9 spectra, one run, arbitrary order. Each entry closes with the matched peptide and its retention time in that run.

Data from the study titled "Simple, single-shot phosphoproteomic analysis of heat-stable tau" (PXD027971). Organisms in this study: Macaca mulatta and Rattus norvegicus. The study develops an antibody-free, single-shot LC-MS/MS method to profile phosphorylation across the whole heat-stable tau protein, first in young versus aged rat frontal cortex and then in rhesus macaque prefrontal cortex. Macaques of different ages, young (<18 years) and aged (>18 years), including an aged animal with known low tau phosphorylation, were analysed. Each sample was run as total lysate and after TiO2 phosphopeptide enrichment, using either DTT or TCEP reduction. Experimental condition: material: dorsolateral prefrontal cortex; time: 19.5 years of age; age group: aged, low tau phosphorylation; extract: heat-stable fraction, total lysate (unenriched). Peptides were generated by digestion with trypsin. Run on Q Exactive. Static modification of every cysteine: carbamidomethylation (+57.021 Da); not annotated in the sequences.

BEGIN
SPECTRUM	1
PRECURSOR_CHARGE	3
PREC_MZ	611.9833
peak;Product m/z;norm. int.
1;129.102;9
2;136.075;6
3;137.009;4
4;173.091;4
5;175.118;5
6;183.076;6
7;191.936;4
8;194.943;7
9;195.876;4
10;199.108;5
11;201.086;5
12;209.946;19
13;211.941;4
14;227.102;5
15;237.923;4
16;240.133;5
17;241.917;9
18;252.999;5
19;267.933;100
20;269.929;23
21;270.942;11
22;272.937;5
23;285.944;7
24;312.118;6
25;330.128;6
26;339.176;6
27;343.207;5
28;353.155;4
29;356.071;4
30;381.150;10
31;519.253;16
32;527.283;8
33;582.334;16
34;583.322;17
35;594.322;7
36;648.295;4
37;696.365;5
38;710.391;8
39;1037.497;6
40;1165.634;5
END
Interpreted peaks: a2 = 173.091 | y1 = 175.118 | b2-18 = 183.076 | b2 = 201.086 | int(PAA) = 240.133 | b3-18 = 312.118 | b3 = 330.128 | y3 = 343.207 | y6 = 582.334 | y11^2+ = 583.322 | y13^2+ = 696.365 | y7 = 710.391 | y11 = 1165.634
Matches:
1. EAELPEPTEKQPAAAPR [99%]
RT (min): 65.1

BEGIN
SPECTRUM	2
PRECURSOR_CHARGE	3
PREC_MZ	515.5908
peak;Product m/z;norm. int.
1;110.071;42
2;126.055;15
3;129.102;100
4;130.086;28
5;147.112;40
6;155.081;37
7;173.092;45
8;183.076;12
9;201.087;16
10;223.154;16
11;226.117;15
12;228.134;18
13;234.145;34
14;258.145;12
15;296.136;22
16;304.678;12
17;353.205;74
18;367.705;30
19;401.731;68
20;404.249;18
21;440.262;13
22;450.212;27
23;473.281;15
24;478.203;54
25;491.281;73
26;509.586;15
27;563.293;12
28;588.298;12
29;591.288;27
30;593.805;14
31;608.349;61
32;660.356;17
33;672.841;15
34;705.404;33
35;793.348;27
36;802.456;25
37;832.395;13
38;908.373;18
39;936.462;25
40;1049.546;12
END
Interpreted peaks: Imm-H = 110.071 | y1-18 = 129.102 | y1-17 = 130.086 | y1 = 147.112 | a2 = 173.092 | b2-18 = 183.076 | b2 = 201.087 | y2 = 234.145 | int(SGL) = 258.145 | int(SAH) = 296.136 | y7^2+ = 367.705 | y4 = 404.249 | b5-18 = 478.203 | y5 = 491.281 | parent-18^3+ = 509.586 | b6-18 = 591.288 | y11^2+ = 593.805 | y13^2+ = 672.841 | b8-18 = 793.348 | y8-17 = 832.395 | b9-18 = 908.373 | y9 = 936.462 | y10 = 1049.546
Matches:
1. EASAHISDDKSGLSK [99%]
RT (min): 47.0

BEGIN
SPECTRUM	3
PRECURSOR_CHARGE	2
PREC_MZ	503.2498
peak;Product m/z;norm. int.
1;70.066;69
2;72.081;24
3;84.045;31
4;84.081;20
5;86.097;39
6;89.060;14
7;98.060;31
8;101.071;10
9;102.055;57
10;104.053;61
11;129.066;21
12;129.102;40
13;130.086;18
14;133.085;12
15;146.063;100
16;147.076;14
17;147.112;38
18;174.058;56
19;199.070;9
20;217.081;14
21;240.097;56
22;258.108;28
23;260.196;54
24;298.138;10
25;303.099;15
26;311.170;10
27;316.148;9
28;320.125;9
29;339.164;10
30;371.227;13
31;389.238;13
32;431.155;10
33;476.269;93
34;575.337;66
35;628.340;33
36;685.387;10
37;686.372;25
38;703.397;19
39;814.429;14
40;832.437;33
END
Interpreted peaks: Imm-V = 72.081 | Imm-E-18 = 84.045 | Imm-K-17 = 84.081 | Imm-L/I = 86.097 | Imm-Q = 101.071 | Imm-E = 102.055 | Imm-M = 104.053 | y1-18 = 129.102 | y1-17 = 130.086 | a1 = 146.063 | y1 = 147.112 | b1 = 174.058 | int(SE-18) = 199.070 | int(SE) = 217.081 | int(EQ-18) = 240.097 | int(EQ) = 258.108 | y2 = 260.196 | int(VSE-18) = 298.138 | b2 = 303.099 | int(VSE) = 316.148 | y3-18 = 371.227 | y3 = 389.238 | b3 = 431.155 | y4 = 476.269 | y5 = 575.337 | y6-18 = 685.387 | y6-17 = 686.372 | y6 = 703.397 | y7-18 = 814.429 | y7 = 832.437
Matches:
1. [Acetyl]-MEQVSELK [99%]
RT (min): 91.6

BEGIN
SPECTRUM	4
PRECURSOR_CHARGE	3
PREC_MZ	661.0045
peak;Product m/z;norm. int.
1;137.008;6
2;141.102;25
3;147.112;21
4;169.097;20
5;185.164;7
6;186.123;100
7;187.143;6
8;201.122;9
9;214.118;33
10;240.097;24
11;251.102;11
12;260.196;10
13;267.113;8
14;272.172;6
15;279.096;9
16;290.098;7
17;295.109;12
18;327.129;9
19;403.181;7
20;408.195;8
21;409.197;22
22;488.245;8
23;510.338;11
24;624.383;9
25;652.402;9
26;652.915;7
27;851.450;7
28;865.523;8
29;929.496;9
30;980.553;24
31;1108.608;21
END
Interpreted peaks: y1 = 147.112 | a2 = 186.123 | y3^2+ = 187.143 | b2 = 214.118 | y2 = 260.196 | int(SSD) = 290.098 | int(SSDL) = 403.181 | y4 = 510.338 | y5 = 624.383 | y7 = 865.523 | y8 = 980.553 | y9 = 1108.608
Matches:
1. NVEQSSDLQDQLNHLLK [99%]
RT (min): 130.9

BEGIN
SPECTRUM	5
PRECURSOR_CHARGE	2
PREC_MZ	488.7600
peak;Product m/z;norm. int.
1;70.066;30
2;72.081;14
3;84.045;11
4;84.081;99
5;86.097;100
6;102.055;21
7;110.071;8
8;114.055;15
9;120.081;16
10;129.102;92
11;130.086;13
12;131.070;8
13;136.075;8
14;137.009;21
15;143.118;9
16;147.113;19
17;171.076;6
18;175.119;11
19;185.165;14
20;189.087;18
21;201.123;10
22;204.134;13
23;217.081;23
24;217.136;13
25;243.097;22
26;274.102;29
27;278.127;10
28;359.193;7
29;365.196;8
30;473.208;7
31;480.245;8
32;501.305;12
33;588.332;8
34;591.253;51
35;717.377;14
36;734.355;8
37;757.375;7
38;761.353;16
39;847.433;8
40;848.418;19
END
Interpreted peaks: Imm-P = 70.066 | Imm-E-18 = 84.045 | Imm-K-17 = 84.081 | Imm-L/I = 86.097 | Imm-E = 102.055 | y1-18 = 129.102 | y1-17 = 130.086 | y1 = 147.113 | y2 = 204.134 | y7^2+ = 359.193 | parent-17^2+ = 480.245 | y5 = 501.305 | y6 = 588.332 | y7 = 717.377 | y8 = 848.418
Matches:
1. KMESPSLGK [99%]
RT (min): 47.0

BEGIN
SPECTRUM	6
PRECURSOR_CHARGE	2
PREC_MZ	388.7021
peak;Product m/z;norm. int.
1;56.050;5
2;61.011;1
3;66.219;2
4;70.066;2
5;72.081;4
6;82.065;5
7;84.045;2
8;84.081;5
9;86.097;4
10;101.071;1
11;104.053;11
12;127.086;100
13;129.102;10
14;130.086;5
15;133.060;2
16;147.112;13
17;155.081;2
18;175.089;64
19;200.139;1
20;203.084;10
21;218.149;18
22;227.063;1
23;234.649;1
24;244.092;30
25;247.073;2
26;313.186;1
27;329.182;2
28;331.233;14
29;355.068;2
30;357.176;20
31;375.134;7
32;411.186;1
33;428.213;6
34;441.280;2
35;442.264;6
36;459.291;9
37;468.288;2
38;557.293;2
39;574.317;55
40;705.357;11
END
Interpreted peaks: Imm-Q-17 = 84.045 | Imm-K-17 = 84.081 | Imm-L/I = 86.097 | Imm-Q = 101.071 | Imm-M = 104.053 | y1-18 = 129.102 | y1-17 = 130.086 | y1 = 147.112 | a2 = 175.089 | y2-18 = 200.139 | b2 = 203.084 | y2 = 218.149 | int(DQ) = 244.092 | int(MD) = 247.073 | int(QLA) = 313.186 | y3 = 331.233 | int(DQL) = 357.176 | int(MDQ) = 375.134 | int(DQLA) = 428.213 | y4-18 = 441.280 | y4-17 = 442.264 | y4 = 459.291 | y5-17 = 557.293 | y5 = 574.317 | y6 = 705.357
Matches:
1. AMDQLAK [99%]
RT (min): 36.3

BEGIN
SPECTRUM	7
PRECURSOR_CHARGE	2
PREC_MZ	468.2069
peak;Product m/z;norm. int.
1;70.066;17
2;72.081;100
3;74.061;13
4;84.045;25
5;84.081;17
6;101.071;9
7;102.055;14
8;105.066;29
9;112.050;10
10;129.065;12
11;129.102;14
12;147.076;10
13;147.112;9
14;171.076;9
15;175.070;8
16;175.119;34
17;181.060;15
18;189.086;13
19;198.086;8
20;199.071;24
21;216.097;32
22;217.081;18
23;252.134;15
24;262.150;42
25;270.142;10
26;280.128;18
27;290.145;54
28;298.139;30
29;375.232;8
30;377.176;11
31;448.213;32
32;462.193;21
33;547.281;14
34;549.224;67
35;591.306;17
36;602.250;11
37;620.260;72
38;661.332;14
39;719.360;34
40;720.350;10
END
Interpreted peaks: Imm-V = 72.081 | Imm-E-18 = 84.045 | a1 = 102.055 | y1 = 175.119 | a2 = 189.086 | int(ASG-18) = 198.086 | b2-18 = 199.071 | int(ASG) = 216.097 | b2 = 217.081 | y2 = 290.145 | b3-18 = 298.139 | y4 = 462.193 | y5 = 549.224 | y6-18 = 602.250 | y6 = 620.260
Matches:
1. ESVASGDDR [99%]
RT (min): 20.4

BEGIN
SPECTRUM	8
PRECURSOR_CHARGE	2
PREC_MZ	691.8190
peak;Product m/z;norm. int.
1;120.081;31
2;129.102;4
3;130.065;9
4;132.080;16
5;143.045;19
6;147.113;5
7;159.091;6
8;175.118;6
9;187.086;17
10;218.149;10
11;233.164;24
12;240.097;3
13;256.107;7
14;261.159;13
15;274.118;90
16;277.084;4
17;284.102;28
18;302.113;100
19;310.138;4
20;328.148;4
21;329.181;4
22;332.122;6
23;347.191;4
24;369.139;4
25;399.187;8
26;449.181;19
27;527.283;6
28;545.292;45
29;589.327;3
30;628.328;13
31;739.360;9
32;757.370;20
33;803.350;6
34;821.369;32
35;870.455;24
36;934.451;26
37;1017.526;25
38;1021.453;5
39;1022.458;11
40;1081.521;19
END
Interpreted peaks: Imm-F = 120.081 | y1-18 = 129.102 | y1 = 147.113 | Imm-W = 159.091 | y2 = 218.149 | int(FI-28) = 233.164 | int(FI) = 261.159 | a2 = 274.118 | int(EM[Oxidation]) = 277.084 | b2-18 = 284.102 | b2 = 302.113 | int(PTE-18) = 310.138 | int(PTE) = 328.148 | y3-18 = 329.181 | y3 = 347.191 | int(PTEA) = 399.187 | b3 = 449.181 | y5-18 = 527.283 | y5 = 545.292 | y6-64 = 628.328 | y7-64 = 757.370 | y7 = 821.369 | y8-64 = 870.455 | y8 = 934.451 | y9-64 = 1017.526 | y9 = 1081.521
Matches:
1. DWFIEM[Oxidation]PTEAK [99%]
RT (min): 114.4

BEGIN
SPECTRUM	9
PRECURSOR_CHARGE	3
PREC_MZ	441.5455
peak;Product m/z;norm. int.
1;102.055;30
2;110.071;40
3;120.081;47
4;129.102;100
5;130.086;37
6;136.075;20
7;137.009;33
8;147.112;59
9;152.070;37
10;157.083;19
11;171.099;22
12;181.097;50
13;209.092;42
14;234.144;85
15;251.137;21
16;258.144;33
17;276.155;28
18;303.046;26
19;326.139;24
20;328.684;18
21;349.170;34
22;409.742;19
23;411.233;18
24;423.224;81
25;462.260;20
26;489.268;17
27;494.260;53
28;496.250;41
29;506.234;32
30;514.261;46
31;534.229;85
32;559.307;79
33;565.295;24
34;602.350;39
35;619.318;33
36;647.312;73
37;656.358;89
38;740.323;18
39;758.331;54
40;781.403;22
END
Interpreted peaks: a1 = 102.055 | Imm-F = 120.081 | y1-18 = 129.102 | y1-17 = 130.086 | y1 = 147.112 | y2-18 = 258.144 | y2 = 276.155 | y3 = 423.224 | y4 = 494.260 | b4-18 = 496.250 | b4 = 514.261 | y5 = 565.295 | b6-18 = 740.323 | b6 = 758.331
Matches:
1. ERLDEDAAFEK [99%]
RT (min): 71.3